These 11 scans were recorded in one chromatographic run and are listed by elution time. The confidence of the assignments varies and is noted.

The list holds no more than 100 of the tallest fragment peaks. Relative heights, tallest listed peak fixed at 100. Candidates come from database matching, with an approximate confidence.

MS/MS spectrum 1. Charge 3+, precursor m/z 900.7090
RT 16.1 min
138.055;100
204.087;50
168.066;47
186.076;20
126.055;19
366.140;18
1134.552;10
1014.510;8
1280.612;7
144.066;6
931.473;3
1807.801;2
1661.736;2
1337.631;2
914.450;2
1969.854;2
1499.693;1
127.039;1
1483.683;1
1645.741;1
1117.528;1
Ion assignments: nothing assigned
Putative peptide: none found
Measured neutral mass: 2699.105 Da

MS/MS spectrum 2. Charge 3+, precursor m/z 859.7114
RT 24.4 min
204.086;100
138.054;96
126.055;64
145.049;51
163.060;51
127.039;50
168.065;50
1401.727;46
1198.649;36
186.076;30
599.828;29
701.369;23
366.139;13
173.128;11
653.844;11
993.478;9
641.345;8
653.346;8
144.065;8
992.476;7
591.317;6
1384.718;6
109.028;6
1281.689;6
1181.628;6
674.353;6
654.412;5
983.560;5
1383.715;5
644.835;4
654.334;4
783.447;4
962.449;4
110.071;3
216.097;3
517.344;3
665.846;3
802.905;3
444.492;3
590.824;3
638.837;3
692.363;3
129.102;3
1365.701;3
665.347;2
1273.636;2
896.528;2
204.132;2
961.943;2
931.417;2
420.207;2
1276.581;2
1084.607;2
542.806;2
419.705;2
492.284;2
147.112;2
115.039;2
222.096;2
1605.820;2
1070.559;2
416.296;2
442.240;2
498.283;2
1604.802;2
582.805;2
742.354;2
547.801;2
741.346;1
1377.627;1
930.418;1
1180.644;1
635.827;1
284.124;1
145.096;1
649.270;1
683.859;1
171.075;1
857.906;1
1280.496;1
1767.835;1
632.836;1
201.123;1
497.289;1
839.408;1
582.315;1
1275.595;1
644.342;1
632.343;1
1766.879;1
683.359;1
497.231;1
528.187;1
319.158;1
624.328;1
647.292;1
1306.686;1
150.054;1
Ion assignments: 147.11 -> y1 +K, 416.30 -> y3 +RL, 517.34 -> y4 +T, 783.45 -> y6 +EH, 896.53 -> y7 +L, 983.56 -> y8 +S, 492.28 -> y8^2, 1084.61 -> y9 +T, 542.81 -> y9^2, 216.10 -> b2 +NT, 129.10 -> y1-H2O, 138.05 -> HexNAc fragment oxonium, 144.07 -> HexNAc fragment oxonium, 168.07 -> HexNAc-2H2O oxonium, 186.08 -> HexNAc-H2O oxonium, 204.09 -> HexNAc oxonium, 366.14 -> HexHexNAc oxonium, 528.19 -> Hex2HexNAc oxonium, 599.83 -> Y0^2, 701.37 -> Y1^2, 802.91 -> Y2^2, 1198.65 -> Y0, 1401.73 -> Y1, 1604.80 -> Y2, 173.13 -> int SL-CO, 201.12 -> int SL, 110.07 -> imm(H)
Putative peptide: N[Glycan:HexNAc2Hex6]TSLEHTRLK
Confidence: probable
Alternative assignments: none found
Mass error: -3.8 ppm | Measured neutral mass: 2576.112 Da

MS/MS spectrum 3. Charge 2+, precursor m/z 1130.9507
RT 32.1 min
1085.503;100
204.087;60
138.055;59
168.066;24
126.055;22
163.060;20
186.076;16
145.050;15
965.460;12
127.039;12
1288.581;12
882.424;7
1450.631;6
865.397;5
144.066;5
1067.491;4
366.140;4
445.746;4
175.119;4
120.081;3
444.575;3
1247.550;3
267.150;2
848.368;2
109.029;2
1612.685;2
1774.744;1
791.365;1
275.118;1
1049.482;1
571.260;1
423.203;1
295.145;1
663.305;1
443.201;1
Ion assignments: 175.12 -> y1 +R, 295.15 -> b2 +FF, 423.20 -> b3 +Q, 443.20 -> y4-NH3, 571.26 -> y5-NH3, 267.15 -> a2, 138.06 -> HexNAc fragment oxonium, 144.07 -> HexNAc fragment oxonium, 168.07 -> HexNAc-2H2O oxonium, 186.08 -> HexNAc-H2O oxonium, 204.09 -> HexNAc oxonium, 366.14 -> HexHexNAc oxonium, 882.42 -> Y0, 1085.50 -> Y1, 1288.58 -> Y2, 1450.63 -> Y3, 1612.69 -> Y4, 1774.74 -> Y5, 120.08 -> imm(F)
Putative peptide: FFQNGN[Glycan:HexNAc2Hex6]R
Confidence: probable
Alternative assignments: none found
Mass error: -1.4 ppm | Measured neutral mass: 2259.887 Da

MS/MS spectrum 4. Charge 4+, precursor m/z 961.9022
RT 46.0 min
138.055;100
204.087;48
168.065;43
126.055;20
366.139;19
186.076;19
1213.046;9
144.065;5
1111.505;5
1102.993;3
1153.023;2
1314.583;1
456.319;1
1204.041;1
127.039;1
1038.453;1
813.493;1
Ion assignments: nothing assigned
Putative peptide: unidentified
Measured neutral mass: 3843.580 Da

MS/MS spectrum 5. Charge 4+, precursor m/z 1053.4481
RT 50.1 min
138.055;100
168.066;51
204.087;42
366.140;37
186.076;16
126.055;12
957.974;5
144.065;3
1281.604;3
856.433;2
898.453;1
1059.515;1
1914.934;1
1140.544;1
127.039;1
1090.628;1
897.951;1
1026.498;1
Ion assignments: nothing assigned
Putative peptide: no peptide assigned
Measured neutral mass: 4209.763 Da

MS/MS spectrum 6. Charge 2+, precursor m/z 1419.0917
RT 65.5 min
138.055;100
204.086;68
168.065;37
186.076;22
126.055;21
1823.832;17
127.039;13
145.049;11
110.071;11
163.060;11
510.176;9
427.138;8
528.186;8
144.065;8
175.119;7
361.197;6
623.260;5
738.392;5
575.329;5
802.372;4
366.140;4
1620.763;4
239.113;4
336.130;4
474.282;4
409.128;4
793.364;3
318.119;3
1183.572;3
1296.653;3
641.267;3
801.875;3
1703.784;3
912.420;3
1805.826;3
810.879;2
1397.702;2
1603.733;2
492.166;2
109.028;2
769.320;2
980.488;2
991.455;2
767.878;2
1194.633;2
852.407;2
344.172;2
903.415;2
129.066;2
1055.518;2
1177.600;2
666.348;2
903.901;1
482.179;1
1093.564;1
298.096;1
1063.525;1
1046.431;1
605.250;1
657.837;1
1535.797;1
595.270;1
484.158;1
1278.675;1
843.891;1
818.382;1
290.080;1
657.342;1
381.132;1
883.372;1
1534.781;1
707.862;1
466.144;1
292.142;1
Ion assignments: 175.12 -> y1 +R, 361.20 -> y2 +W, 474.28 -> y3 +L, 575.33 -> y4 +T, 738.39 -> y5 +Y, 980.49 -> y7 +QN, 1093.56 -> y8 +I, 1194.63 -> y9 +T, 666.35 -> y10^2 +H, 290.08 -> b2 +EC[Carbamidomethyl], 427.14 -> b3 +H, 641.27 -> b5 +TI, 769.32 -> b6 +Q, 883.37 -> b7 +N, 1046.43 -> b8 +Y, 344.17 -> y2-NH3, 1177.60 -> y9-NH3, 657.34 -> y10-H2O^2, 657.84 -> y10-NH3^2, 409.13 -> b3-H2O, 510.18 -> b4-H2O, 623.26 -> b5-H2O, 138.06 -> HexNAc fragment oxonium, 144.07 -> HexNAc fragment oxonium, 168.07 -> HexNAc-2H2O oxonium, 186.08 -> HexNAc-H2O oxonium, 204.09 -> HexNAc oxonium, 366.14 -> HexHexNAc oxonium, 528.19 -> Hex2HexNAc oxonium, 810.88 -> Y0^2, 912.42 -> Y1^2, 1620.76 -> Y0, 1823.83 -> Y1, 239.11 -> int HT, 298.10 -> int C[Carbamidomethyl]H, 110.07 -> imm(H)
Putative peptide: EC[Carbamidomethyl]HTIQN[Glycan:HexNAc2Hex5]YTLWR
Confidence: probable
Alternative assignments: none found
Mass error: -1.9 ppm | Measured neutral mass: 2836.169 Da

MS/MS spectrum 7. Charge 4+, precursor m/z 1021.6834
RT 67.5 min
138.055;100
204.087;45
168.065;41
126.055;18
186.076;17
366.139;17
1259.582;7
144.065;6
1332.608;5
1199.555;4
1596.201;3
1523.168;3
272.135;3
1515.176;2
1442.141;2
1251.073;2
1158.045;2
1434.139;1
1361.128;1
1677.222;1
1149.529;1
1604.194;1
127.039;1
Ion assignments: nothing assigned
Putative peptide: no reliable match
Measured neutral mass: 4082.704 Da

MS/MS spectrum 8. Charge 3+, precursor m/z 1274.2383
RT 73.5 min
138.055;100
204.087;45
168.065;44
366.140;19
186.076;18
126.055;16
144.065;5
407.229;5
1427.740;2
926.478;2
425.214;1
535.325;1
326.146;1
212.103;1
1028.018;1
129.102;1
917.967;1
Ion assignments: nothing assigned
Putative peptide: no reliable match
Measured neutral mass: 3819.693 Da

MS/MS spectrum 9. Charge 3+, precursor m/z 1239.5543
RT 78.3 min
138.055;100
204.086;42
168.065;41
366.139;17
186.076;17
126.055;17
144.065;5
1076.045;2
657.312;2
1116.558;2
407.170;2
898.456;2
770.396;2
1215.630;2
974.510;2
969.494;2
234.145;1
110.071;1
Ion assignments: 234.15 -> y2 +SK, 407.17 -> b3 +YWG, 657.31 -> b5 +IH, 770.40 -> b6 +L, 898.46 -> b7 +Q, 969.49 -> b8 +A, 1116.56 -> b9 +F, 1215.63 -> b10 +V, 138.06 -> HexNAc fragment oxonium, 144.07 -> HexNAc fragment oxonium, 168.07 -> HexNAc-2H2O oxonium, 186.08 -> HexNAc-H2O oxonium, 204.09 -> HexNAc oxonium, 366.14 -> HexHexNAc oxonium, 974.51 -> Y0^2, 1076.05 -> Y1^2, 110.07 -> imm(H)
Putative peptide: YWGIHLQAFVQNGTVSK carrying about 1769 Da of N-glycan of unsettled composition
Confidence: probable
Alternative assignments: none found
Measured neutral mass: 3715.641 Da

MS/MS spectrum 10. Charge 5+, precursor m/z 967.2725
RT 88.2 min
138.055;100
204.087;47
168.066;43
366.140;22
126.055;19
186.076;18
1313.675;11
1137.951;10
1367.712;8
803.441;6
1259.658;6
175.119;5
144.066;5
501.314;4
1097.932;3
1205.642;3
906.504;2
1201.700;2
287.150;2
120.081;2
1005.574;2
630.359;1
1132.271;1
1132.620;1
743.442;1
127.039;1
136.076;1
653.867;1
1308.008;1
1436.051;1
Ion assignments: 175.12 -> y1 +R, 501.31 -> y4 +TPK, 630.36 -> y5 +E, 743.44 -> y6 +I, 906.50 -> y7 +Y, 1005.57 -> y8 +V, 1201.70 -> y10 +PV, 803.44 -> b7, 653.87 -> b11^2, 287.15 -> b2-NH3, 1132.62 -> b10-H2O, 138.06 -> HexNAc fragment oxonium, 144.07 -> HexNAc fragment oxonium, 168.07 -> HexNAc-2H2O oxonium, 186.08 -> HexNAc-H2O oxonium, 204.09 -> HexNAc oxonium, 366.14 -> HexHexNAc oxonium, 1137.95 -> Y1^3, 1205.64 -> Y2^3, 1259.66 -> Y3^3, 1313.68 -> Y4^3, 120.08 -> imm(F), 136.08 -> imm(Y)
Putative peptide: FRVVSVDISFRPLN[Glycan:HexNAc4Hex5]ETFPVVYIETPKR picked at isotope +1
Confidence: probable
Alternative assignments: none found
Measured neutral mass: 4831.326 Da (M+1 peak)

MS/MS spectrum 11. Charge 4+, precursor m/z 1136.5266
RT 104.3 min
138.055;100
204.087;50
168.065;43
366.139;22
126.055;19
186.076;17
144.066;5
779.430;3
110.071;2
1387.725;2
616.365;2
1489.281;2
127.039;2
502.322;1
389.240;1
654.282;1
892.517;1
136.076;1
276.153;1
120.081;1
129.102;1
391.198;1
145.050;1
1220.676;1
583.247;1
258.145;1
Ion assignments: nothing assigned
Putative peptide: not identified
Measured neutral mass: 4542.077 Da

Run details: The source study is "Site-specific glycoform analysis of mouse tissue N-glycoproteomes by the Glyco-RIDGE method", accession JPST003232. The sample was taken from Mus musculus. Tissue proteins digested, glycopeptides enriched and desialylated (sialidase), optionally fractionated on ODS; analysed on monolithic column nanoLC with LTQ Orbitrap Velos, data-dependent HCD. Experimental condition: material: spleen. The digest was prepared with trypsin. Spectra were acquired on LTQ Orbitrap Velos.